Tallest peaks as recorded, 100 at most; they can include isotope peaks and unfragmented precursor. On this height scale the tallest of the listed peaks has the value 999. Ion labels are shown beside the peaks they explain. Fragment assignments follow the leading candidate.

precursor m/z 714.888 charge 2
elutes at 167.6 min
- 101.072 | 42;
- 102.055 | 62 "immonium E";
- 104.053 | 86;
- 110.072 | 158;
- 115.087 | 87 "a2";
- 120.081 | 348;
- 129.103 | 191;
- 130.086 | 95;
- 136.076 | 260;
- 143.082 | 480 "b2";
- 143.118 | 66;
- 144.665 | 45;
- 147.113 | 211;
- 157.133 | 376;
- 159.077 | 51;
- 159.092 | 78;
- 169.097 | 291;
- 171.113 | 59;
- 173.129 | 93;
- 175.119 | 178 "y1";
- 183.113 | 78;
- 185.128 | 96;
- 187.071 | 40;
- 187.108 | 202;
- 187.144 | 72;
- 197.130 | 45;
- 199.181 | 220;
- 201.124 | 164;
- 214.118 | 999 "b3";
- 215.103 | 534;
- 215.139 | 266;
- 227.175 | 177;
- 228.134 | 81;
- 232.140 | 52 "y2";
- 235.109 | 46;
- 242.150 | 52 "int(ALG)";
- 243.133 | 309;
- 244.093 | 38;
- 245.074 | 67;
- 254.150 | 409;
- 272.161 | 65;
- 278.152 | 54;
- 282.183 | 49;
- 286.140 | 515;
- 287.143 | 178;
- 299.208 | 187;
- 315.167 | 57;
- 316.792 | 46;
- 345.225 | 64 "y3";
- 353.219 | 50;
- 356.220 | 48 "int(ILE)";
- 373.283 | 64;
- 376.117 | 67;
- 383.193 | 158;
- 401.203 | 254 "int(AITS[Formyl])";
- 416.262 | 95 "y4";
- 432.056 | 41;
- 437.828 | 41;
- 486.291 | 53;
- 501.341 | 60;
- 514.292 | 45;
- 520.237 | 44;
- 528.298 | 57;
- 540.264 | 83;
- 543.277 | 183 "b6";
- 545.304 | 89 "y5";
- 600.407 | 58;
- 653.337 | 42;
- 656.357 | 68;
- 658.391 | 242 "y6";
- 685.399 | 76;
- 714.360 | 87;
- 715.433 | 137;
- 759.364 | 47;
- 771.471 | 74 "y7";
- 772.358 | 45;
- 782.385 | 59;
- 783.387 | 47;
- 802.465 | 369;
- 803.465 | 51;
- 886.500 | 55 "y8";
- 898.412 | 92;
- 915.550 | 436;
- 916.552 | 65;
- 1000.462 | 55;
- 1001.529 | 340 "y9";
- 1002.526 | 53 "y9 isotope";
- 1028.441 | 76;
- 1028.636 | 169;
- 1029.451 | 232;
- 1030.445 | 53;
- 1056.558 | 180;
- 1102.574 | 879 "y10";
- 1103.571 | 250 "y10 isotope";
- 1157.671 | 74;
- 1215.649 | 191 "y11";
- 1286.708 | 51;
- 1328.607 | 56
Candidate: AAAITS[Formyl]DILEALGR [90%]
Modifications: formylation on S6; Elemental formula: C61H105N17O22; Explained intensity: 32%; Cleavages seen: 12 of 13; Protein match: Periostin (POSTN, Q15063); Residues: 252-265; Protein's organism: Homo sapiens; Order taken from the database: none

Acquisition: The biological source of the sample is Homo sapiens. Sample details: material: tumor tissue; clinical group: adamantinomatous craniopharyngioma. Protease used: trypsin. Fragmentation: HCD; instrument: Q Exactive Plus.